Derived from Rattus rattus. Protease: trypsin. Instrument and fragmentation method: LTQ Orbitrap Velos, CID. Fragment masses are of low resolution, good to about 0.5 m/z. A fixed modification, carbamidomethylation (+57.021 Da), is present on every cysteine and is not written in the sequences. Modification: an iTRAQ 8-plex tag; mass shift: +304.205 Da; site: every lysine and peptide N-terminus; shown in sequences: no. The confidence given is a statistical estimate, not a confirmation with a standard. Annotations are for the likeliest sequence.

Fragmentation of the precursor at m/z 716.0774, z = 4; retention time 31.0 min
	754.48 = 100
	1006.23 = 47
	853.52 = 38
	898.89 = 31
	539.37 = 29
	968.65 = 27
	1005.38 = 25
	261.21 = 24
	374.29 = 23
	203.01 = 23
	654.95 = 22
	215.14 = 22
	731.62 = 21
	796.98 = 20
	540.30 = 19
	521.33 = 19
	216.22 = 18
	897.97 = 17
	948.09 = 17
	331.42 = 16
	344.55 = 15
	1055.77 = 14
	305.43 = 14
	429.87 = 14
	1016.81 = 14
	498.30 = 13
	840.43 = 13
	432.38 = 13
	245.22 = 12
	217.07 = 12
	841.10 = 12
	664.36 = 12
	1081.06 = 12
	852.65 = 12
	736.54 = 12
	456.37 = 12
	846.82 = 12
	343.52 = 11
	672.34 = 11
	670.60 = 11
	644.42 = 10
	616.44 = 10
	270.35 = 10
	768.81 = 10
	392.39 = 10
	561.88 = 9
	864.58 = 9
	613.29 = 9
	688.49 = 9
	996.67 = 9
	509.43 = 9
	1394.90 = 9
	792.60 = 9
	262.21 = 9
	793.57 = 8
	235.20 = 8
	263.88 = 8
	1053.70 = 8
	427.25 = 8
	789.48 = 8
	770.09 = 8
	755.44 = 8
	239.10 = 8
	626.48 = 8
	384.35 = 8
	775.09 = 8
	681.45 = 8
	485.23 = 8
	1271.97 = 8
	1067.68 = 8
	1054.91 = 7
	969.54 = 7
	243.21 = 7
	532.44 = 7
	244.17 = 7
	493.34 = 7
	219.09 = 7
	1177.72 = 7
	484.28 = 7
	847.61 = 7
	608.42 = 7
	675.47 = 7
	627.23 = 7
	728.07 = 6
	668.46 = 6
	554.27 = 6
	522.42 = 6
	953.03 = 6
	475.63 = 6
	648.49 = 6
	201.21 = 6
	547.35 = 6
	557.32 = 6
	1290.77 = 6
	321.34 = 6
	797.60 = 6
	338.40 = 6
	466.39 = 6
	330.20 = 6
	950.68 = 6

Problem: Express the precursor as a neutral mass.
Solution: Computed: 2860.280 Da. Method: (m/z − 1.00728) × 4.

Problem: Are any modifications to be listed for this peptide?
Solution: Yes: oxidation on M2 and oxidation on M14.

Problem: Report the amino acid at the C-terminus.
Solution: It is arginine (R).

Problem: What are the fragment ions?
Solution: 754.48 -> b4 | 853.52 -> b5 | 539.37 -> b2 | 968.65 -> b6 | 796.98 -> y13++ | 521.33 -> b2-H2O | 897.97 -> y15++ | 331.42 -> y2 | 840.43 -> y14++ | 736.54 -> b4-H2O | 392.39 -> b1 | 755.44 -> b4 M+1 | 626.48 -> b3 | 1067.68 -> b7 | 969.54 -> b6 M+1 | 608.42 -> b3-H2O | 522.42 -> b2-H2O M+1

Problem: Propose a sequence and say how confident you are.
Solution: SM(+15.99)SQVDVDSGIENM(+15.99)EVDENDRR
Match confidence: very strong, 99%